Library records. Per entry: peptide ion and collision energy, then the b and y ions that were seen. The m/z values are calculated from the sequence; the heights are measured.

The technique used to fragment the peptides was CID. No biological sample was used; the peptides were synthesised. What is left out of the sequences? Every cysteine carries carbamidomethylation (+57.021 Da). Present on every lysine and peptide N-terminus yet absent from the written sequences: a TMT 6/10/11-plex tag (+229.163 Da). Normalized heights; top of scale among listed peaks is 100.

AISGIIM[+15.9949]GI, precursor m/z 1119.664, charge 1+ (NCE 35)
414.291 [15%] <b2>
449.243 [1%] <y4>
501.323 [19%] <b3>
558.345 [23%] <b4>
671.429 [89%] <b5>
706.380 [1%] <y7>
784.513 [100%] <b6>
819.464 [21%] <y8>
931.548 [58%] <b7>
988.570 [40%] <b8>

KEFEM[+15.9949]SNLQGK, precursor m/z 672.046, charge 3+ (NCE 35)
358.739 [17%] <b2++>
433.297 [100%] <y2>
496.794 [67%] <b4++>
561.356 [83%] <y3>
570.312 [17%] <b5++>
613.828 [17%] <b6++>
649.834 [17%] <y9++>
727.392 [83%] <b8++>
791.421 [83%] <b9++>

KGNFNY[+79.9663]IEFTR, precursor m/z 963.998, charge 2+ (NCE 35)
276.167 [4%] <y2>
423.235 [26%] <y3>
510.306 [3%] <b5++>
552.278 [13%] <y4>
585.255 [2%] <y8++>
587.428 [69%] <b1>
631.820 [16%] <b6++>
642.276 [1%] <y9++>
644.450 [15%] <b2>
665.362 [21%] <y5>
688.362 [6%] <b7++>
752.884 [32%] <b8++>
758.492 [26%] <b3>
826.418 [23%] <b9++>
876.942 [33%] <b10++>
905.561 [100%] <b4>
908.391 [29%] <y6>
1019.604 [17%] <b5>
1022.434 [15%] <y7>
1169.503 [23%] <y8>
1262.634 [16%] <b6>
1283.546 [17%] <y9>
1340.567 [80%] <y10>
1375.718 [13%] <b7>
1504.760 [42%] <b8>
1651.829 [10%] <b9>
1752.876 [13%] <b10>